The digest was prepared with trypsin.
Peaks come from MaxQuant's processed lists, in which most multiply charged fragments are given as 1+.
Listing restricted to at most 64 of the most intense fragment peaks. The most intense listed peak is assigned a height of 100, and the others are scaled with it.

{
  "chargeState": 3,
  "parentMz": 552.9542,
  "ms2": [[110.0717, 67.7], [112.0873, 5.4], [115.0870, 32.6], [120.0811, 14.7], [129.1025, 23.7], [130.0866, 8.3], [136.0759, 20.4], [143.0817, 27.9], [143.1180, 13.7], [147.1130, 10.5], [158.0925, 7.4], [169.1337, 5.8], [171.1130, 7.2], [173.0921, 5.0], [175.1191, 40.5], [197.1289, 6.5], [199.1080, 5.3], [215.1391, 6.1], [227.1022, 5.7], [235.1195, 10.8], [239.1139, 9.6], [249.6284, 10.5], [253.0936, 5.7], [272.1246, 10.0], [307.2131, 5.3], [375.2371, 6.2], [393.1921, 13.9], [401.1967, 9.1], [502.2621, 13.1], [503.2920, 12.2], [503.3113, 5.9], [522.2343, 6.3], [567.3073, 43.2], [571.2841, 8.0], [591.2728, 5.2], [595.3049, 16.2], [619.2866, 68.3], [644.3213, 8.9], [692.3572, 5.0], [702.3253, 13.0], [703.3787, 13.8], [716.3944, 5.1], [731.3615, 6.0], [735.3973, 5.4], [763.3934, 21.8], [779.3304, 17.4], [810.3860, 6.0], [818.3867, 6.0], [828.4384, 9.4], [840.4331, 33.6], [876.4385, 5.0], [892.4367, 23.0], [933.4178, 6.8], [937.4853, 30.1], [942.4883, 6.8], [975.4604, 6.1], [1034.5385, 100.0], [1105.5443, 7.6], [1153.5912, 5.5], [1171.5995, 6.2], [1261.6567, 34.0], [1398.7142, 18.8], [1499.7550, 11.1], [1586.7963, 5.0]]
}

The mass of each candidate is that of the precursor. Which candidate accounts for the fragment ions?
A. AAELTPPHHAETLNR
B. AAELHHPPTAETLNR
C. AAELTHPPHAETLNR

It's C: AAELTHPPHAETLNR. b and y ions that find a matching peak: 7 for A, 5 for B and 9 for C.

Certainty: 99%
Peak identities:
  110.0717 imm. H
  112.0873 imm. R-NH3
  115.0870 a2
  143.0817 b2
  158.0925 y1-NH3
  175.1191 y1
  272.1246 b3
  503.2920 y4
  703.3787 y6
  840.4331 y7
  937.4853 y8
  1034.5385 y9
  1153.5912 y10-H2O
  1171.5995 y10